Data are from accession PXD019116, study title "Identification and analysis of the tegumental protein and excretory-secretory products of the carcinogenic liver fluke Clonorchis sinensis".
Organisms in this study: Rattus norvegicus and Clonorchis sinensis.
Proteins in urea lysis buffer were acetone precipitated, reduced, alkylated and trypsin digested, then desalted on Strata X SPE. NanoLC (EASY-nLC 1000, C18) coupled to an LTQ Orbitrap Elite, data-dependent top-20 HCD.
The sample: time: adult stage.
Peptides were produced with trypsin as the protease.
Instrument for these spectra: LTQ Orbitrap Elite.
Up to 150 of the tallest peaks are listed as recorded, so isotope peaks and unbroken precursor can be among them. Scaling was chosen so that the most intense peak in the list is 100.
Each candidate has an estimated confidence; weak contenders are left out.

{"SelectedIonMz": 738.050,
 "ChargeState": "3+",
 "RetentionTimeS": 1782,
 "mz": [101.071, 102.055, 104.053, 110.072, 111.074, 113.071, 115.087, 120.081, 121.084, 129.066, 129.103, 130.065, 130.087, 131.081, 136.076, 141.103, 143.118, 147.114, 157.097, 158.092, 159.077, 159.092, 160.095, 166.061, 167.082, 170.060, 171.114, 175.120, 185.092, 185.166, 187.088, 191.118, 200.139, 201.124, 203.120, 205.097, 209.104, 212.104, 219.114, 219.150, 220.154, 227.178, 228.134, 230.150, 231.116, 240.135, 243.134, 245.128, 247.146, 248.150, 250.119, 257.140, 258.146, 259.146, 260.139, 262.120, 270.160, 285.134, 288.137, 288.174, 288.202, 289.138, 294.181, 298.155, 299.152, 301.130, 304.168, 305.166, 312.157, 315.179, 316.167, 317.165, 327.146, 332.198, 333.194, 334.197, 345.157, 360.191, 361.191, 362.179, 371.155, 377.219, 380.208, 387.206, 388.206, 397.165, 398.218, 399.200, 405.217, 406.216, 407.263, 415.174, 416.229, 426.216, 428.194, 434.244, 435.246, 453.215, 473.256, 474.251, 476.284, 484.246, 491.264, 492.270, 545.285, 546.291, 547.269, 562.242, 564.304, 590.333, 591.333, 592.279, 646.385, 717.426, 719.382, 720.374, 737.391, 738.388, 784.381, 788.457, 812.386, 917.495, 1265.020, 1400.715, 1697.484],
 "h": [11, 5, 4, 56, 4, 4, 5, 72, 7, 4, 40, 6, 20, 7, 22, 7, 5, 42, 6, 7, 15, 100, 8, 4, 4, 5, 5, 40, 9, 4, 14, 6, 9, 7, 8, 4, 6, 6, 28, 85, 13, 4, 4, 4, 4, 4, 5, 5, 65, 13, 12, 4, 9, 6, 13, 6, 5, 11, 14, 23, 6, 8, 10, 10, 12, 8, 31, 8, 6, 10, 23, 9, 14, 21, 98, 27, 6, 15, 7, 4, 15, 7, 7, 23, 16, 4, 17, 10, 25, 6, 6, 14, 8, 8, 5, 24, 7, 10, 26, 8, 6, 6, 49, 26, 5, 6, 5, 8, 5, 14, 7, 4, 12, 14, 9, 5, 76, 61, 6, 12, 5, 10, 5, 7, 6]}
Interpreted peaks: y1 +R (175.120) | y2 +I (288.202) | y4 +ST (476.284) | y5^2+ +V (288.174) | y6 +A (646.385) | y7 +A (717.426) | y8 +A (788.457) | y9 +E (917.495) | y14 (1400.715) | b3 +NYH (415.174) | b4 +F (562.242) | b6 +IH (812.386) | y1-NH3 (158.092) | y6-NH3^2+ (315.179) | y11-H2O^2+ (564.304) | b3-H2O (397.165) | a2 (250.119) | AVS-H2O internal (240.135) | AVS internal (258.146) | PSAD internal (371.155) | HFI internal (398.218) | E immonium (102.055) | H immonium (110.072) | F immonium (120.081) | Y immonium (136.076) | H immonium 13C (111.074) | F immonium 13C (121.084)
ID: NYHFIHPSADLEAAAVSTIR
Reliability: 0.99
Formula: C99H150N28O30
Calculated monoisotopic mass: 2211.1073 Da
Share of listed intensity explained: 22%
Precursor neutral mass: 2211.128 Da
Stretches of unproven order: N1-H3, I5-H6, P7-L11, S17-T18